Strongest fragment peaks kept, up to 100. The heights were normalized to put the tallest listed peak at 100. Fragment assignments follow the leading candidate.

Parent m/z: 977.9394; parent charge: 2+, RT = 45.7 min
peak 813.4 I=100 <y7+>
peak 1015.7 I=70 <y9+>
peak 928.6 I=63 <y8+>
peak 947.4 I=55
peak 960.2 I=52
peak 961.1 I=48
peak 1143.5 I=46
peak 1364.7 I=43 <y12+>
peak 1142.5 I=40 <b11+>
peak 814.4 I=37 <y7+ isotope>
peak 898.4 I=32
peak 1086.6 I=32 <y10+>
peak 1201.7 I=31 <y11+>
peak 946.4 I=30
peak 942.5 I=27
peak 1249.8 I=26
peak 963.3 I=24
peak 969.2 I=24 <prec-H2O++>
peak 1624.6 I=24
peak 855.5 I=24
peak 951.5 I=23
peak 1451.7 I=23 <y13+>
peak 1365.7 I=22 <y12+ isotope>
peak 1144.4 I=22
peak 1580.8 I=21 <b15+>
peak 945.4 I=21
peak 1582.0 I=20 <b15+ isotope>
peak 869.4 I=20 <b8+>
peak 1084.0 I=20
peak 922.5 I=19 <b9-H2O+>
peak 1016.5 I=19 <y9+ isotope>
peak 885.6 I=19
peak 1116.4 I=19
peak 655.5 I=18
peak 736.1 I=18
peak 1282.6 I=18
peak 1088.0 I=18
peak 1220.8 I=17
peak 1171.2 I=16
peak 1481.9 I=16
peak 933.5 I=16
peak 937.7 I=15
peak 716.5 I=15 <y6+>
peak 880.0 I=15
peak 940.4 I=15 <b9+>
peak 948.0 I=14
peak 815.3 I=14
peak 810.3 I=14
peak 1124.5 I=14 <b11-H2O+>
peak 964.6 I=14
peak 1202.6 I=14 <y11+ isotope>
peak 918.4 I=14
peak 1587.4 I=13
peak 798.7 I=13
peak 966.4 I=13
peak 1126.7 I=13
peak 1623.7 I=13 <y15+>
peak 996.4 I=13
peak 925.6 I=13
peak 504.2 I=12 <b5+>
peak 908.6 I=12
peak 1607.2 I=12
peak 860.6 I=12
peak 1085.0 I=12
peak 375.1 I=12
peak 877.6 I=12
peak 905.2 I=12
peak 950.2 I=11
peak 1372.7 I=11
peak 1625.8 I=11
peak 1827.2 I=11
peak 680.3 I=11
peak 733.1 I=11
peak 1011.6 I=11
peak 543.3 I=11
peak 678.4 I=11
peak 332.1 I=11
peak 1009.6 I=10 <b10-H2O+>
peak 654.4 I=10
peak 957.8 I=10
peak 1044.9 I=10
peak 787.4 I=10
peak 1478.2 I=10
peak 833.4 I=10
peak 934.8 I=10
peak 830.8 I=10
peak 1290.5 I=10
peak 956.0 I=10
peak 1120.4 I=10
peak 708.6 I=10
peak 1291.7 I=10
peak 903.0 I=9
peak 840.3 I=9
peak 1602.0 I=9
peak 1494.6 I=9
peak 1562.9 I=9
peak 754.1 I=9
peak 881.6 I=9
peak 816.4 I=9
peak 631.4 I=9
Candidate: M(ox)LAGDSYDASDPELVAER
Confidence: 0.99
Other possibilities: none close
PTMs: oxidation on M1
Molecular formula: C81H127N21O33S
Theoretical neutral mass: 1953.8626 Da
Mass error: +0.8 ppm
Intensity explained: 35%
Cleavages seen: 10 of 17
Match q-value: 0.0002
Protein's organism: Haloferax volcanii
Measured neutral mass: 1953.864 Da

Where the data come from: Source organism: Haloferax volcanii. The study characterises the small RNA s479 of the halophilic archaeon Haloferax volcanii by comparing a s479 deletion strain with the wild type. Triplicate cultures of each strain were split into cytosolic and membrane fractions, and each fraction was analysed by label-free GeLC-MS/MS to find proteins under s479 control. Experimental condition: strain: H66; genotype: wild type; material: cells; extract: cytosolic fraction; medium: Hv-Ca medium with uracil; time: exponential phase (OD650 0.6-0.74). The protein sample was treated with trypsin for digestion. Setup: LTQ Orbitrap Velos, CID. Fragment m/z values are accurate only to about 0.5.